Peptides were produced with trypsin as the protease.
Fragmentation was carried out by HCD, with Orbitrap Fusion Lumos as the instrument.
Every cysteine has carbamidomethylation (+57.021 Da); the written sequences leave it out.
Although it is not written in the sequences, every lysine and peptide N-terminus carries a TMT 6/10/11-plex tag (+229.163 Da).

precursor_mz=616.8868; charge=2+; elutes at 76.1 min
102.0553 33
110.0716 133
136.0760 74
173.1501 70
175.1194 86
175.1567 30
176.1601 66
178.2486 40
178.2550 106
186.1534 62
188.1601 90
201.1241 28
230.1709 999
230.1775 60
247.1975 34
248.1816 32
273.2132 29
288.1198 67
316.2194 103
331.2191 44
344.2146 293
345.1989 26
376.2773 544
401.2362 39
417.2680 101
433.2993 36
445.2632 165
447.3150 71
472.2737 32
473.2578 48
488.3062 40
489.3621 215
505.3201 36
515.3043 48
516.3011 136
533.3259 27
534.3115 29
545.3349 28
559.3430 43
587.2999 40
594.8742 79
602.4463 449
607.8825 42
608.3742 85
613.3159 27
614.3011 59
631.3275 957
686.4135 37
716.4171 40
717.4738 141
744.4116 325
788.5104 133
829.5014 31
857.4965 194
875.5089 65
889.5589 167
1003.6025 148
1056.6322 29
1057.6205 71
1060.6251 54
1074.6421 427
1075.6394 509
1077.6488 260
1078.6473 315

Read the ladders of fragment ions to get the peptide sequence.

The precursor appears at m/z 616.8868 with charge 2+; its neutral mass is 1231.759 Da.

y series, C-terminal residue first, counted from water plus a proton (19.018):
y1 376.2773: +357.2595 = K(+229.16)
y2 489.3621: +113.0848 = L/I
y3 602.4463: +113.0842 = L/I
y4 717.4738: +115.0275 = D
y5 788.5104: +71.0366 = A
y6 889.5589: +101.0485 = T
From the end of the y ladder to the whole peptide (MH+): 343.21 = N with the terminal +229.16

b ladder, read from the N-terminal end, beginning with a proton (1.007):
b1 344.2146: +343.2073 = N with the terminal +229.16
b2 445.2632: +101.0486 = T
b3 516.3011: +71.0379 = A
b4 631.3275: +115.0264 = D
b5 744.4116: +113.0841 = L/I
b6 857.4965: +113.0849 = L/I
Interval from the last b ion to the full peptide (MH+ less H2O): 357.26 = K(+229.16)

Record: peptide NTADLLK, matched; mass 1231.754 Da, calculated. Note that the steps do not separate L from I.

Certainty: 0.99
Fragment matches: 230.1709 = whole tag, 631.3275 = b(4), 376.2773 = y(1), 602.4463 = y(3), 744.4116 = b(5), 344.2146 = b(1), 489.3621 = y(2), 857.4965 = b(6), 889.5589 = y(6), 445.2632 = b(2), 717.4738 = y(4), 516.3011 = b(3), 788.5104 = y(5), 316.2194 = a(1), 417.2680 = a(2), 608.3742 = precursor-NH3++, 288.1198 = int(TAD), 614.3011 = b(4)-NH3, 607.8825 = precursor-H2O++, 716.4171 = a(5), 488.3062 = a(3), 829.5014 = a(6), 613.3159 = b(4)-H2O